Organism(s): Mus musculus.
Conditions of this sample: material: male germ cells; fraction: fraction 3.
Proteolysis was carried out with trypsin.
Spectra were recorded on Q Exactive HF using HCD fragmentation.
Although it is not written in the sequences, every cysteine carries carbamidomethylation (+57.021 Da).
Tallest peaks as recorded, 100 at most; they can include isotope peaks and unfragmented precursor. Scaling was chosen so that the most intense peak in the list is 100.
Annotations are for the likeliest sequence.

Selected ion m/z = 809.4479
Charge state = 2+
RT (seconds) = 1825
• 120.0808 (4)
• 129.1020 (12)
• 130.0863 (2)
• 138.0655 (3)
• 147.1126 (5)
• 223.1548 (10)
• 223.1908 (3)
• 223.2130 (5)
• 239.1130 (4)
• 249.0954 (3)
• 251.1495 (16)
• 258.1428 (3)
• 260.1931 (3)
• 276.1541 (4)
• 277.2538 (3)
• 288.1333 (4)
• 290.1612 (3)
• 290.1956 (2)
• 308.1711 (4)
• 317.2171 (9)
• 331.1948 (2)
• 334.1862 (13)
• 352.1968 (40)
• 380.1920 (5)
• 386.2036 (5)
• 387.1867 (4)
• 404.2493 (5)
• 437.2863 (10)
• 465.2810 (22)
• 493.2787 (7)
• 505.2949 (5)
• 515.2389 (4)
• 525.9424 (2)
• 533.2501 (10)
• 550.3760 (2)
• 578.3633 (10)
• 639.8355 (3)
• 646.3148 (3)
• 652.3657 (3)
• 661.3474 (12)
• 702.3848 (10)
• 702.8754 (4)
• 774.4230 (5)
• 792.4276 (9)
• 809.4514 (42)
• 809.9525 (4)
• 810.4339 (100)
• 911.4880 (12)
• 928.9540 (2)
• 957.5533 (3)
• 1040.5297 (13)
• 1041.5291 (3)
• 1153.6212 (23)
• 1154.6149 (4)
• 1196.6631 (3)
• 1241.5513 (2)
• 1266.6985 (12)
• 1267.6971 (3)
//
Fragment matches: 147.1126 y1, 276.1541 y2, 533.2501 y4, 661.3474 y5, 774.4230 y6, 911.4880 y7, 1040.5297 y8, 1153.6212 y9, 1266.6985 y10, 702.3848 y11^2, 352.1968 b3, 465.2810 b4, 578.3633 b5, 957.5533 b8, 129.1020 y1-H2O, 130.0863 y1-NH3, 258.1428 y2-H2O, 386.2036 y3-H2O, 387.1867 y3-NH3, 515.2389 y4-H2O, 334.1862 b3-H2O, 1196.6631 b10-H2O, 437.2863 a4, 809.4514 precursor^2, 223.1548 internal HL-CO, 239.1130 internal TH, 251.1495 internal HL, 380.1920 internal IEH, 809.9525 precursor^2 isotope, 1041.5291 y8 isotope, 1154.6149 y9 isotope, 1267.6971 y10 isotope
Peptide matches:
#1 LTHLIEHLKEQEK, confident
Molecular formula: C72H120N20O22 | Precursor mass error: -4.5 ppm | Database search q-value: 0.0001 | From protein: Pericentriolar material 1 protein (Pcm1, Q9R0L6) | Protein positions: 239-251 | Protein's organism: Mus musculus | Measured neutral mass: 1616.881 Da